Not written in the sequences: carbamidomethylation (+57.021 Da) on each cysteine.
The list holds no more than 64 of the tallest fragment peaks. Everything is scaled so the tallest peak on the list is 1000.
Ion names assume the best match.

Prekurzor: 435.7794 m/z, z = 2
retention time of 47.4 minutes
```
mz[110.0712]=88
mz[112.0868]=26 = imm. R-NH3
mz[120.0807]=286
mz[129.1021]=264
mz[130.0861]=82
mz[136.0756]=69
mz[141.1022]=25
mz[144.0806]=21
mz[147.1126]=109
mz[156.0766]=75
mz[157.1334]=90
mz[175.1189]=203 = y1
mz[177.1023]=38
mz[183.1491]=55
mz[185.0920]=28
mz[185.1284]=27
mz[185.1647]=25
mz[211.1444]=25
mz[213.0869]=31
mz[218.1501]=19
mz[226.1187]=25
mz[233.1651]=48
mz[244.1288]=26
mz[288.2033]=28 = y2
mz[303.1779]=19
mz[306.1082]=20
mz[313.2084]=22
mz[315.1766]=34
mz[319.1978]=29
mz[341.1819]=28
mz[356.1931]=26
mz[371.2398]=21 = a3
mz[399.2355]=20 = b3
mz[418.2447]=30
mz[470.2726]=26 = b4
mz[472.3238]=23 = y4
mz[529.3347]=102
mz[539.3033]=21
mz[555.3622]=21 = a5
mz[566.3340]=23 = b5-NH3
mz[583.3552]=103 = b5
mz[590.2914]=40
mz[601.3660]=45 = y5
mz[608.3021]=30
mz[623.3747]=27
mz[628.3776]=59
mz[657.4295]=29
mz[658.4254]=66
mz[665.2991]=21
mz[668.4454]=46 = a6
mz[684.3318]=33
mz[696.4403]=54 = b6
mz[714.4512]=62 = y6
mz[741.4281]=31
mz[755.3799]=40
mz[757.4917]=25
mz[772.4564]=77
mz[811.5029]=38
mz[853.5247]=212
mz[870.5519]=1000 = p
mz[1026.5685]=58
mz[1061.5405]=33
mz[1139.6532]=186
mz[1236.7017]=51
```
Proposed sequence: RIEALLR
How sure: highly likely
Molecular formula: C38H71N13O10 | Precursor error: -0.5 ppm | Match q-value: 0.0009 | Neutral mass: 869.544 Da | Specificity: one end was not made by the enzyme | Residues whose order the peaks leave open: none

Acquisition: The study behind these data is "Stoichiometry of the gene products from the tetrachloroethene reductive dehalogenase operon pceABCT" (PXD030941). Proteins were cut into peptides with trypsin. Data were collected on Orbitrap Exploris 480.